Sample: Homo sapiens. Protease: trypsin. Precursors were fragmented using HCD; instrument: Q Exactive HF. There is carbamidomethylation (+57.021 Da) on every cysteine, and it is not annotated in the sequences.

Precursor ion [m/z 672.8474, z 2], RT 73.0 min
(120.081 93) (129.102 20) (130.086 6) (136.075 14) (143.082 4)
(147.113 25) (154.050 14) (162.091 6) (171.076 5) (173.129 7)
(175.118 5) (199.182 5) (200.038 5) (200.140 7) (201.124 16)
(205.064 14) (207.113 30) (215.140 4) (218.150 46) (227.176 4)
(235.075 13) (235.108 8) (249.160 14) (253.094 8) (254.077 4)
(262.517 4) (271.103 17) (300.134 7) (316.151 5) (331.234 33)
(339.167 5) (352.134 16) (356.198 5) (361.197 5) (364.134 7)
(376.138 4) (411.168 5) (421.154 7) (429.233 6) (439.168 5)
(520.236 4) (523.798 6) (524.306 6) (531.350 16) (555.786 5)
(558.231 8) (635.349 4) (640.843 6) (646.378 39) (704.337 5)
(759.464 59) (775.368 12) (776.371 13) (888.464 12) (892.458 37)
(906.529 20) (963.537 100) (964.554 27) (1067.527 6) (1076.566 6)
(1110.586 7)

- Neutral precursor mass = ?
  With 1.00728 as the proton mass, (m/z − 1.00728) × 2 = 1343.680 Da.

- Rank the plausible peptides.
  FSM[+15.9949]GFIDSIIAK
P(correct): 99%
Also possible: none

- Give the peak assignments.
  Imm-F at 120.081, y1-18 at 129.102, y1-17 at 130.086, y1 at 147.113, internal II-28 at 199.182, y2-18 at 200.140, y2-17 at 201.124, internal M[+15.9949]G at 205.064, a2 at 207.113, y2 at 218.150, internal II at 227.176, internal SM[+15.9949] at 235.075, b2 at 235.108, internal IDS at 316.151, y3 at 331.234, internal M[+15.9949]GF at 352.134, b3-18 at 364.134, a4 at 411.168, b4-18 at 421.154, internal IDSI at 429.233, b4 at 439.168, y5 at 531.350, y6 at 646.378, y7 at 759.464, y8 at 906.529, y9 at 963.537, y10 at 1110.586

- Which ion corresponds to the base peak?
  m/z 963.537 represents y9, namely the last 9 residues (GFIDSIIAK), charge 1+.

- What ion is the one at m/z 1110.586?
  The annotation at m/z 1110.586 is y10, which stands for the last 10 residues (MGFIDSIIAK), charge 1+.

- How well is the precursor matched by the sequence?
  Computed m/z 672.8470, giving +0.5 ppm error.